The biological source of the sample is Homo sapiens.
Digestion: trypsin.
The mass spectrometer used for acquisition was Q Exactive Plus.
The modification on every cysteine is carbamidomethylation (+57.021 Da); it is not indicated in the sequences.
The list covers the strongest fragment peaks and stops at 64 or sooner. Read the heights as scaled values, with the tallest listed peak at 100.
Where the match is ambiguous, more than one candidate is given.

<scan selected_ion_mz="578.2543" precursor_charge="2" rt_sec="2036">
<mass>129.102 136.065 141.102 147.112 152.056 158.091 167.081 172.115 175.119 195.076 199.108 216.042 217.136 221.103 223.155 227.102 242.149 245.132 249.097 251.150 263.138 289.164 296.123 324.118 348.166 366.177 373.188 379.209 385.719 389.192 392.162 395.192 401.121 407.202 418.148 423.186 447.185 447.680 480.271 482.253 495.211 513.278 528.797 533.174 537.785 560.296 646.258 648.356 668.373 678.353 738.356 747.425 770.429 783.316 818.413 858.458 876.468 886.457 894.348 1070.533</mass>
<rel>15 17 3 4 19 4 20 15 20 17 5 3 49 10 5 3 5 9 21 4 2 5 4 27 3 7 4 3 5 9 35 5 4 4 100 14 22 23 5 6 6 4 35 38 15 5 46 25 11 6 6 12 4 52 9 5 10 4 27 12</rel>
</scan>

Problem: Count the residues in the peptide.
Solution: It has 8 residues.

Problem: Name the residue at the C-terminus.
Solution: R, that is, arginine.

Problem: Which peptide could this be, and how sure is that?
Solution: MLQHIDY(ph)R 0.99

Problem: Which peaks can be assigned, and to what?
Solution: 158.091 [y1-NH3], 175.119 [y1], 216.042 [imm. Y(ph)], 217.136 [a2], 223.155 [internal HI-CO], 242.149 [internal LQ], 245.132 [b2], 251.150 [internal HI], 366.177 [internal HID], 373.188 [b3], 379.209 [internal LQH], 392.162 [y5++], 401.121 [y2-NH3], 418.148 [y2], 447.185 [y6-H2O++], 447.680 [y6-NH3++], 533.174 [y3], 646.258 [y4], 738.356 [b6], 783.316 [y5], 894.348 [y6-NH3]

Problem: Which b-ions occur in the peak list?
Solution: b2, b3 and b6.

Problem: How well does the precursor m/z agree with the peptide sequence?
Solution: -0.3 ppm, based on a calculated m/z of 578.2545.

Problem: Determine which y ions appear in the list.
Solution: y1, y2, y3, y4 and y5.

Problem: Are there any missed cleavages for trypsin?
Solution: Zero.